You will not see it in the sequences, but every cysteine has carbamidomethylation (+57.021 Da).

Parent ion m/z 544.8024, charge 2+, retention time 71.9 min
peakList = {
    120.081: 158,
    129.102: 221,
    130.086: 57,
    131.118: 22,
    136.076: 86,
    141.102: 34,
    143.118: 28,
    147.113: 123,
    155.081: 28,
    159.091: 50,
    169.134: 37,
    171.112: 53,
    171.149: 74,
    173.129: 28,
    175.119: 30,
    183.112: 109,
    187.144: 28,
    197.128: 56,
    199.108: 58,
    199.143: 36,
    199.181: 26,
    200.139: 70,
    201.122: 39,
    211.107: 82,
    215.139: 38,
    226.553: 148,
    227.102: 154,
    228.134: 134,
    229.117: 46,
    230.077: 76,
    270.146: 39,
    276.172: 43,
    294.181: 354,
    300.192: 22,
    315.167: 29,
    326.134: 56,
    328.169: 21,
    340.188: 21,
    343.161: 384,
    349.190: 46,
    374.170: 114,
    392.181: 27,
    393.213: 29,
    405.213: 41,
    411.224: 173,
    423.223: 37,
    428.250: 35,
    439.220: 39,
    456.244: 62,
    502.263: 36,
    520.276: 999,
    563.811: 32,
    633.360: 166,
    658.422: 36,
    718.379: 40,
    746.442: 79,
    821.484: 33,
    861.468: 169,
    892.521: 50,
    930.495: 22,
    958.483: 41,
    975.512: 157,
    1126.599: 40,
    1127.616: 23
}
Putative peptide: INDLIPEFK [0.99]
Molecular formula: C51H81N11O15
Error: -1.0 ppm
Bonds covered: 8 of 8
Protein match: Phosphate ABC transporter ATP-binding protein, PhoT family (Ferpe_1797, H9UEA7)
Order not fixed by the main ion series: none
Assignments: 120.081 is imm. F, 129.102 is y1-18, 130.086 is y1-17, 147.113 is y1, 199.108 is internal PE-28, 200.139 is a2, 201.122 is internal DL-28, 211.107 is b2-17, 227.102 is internal PE, 228.134 is b2, 229.117 is internal DL, 230.077 is internal ND, 276.172 is y2-18, 294.181 is y2, 315.167 is a3, 326.134 is b3-17, 340.188 is internal IPE, 343.161 is b3, 374.170 is internal PEF, 405.213 is y3-18, 423.223 is y3, 428.250 is a4, 439.220 is b4-17, 456.244 is b4, 502.263 is y4-18, 520.276 is y4, 633.360 is y5, 746.442 is y6, 861.468 is y7, 958.483 is y8-17, 975.512 is y8

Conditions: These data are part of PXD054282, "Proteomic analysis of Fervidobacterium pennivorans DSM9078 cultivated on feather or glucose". Derived from Fervidobacterium pennivorans DSM 9078. The study asks which enzymes the thermophilic anaerobe Fervidobacterium pennivorans DSM 9078 uses to degrade chicken feather keratin. Cells were grown with feather or glucose as the sole carbon source, and both the cellular proteome and the exoproteome were analysed by label-free shotgun proteomics. Experimental condition: strain: DSM 9078; genome: CP003260. The sample was digested using trypsin. Which instrument? Orbitrap Exploris 480.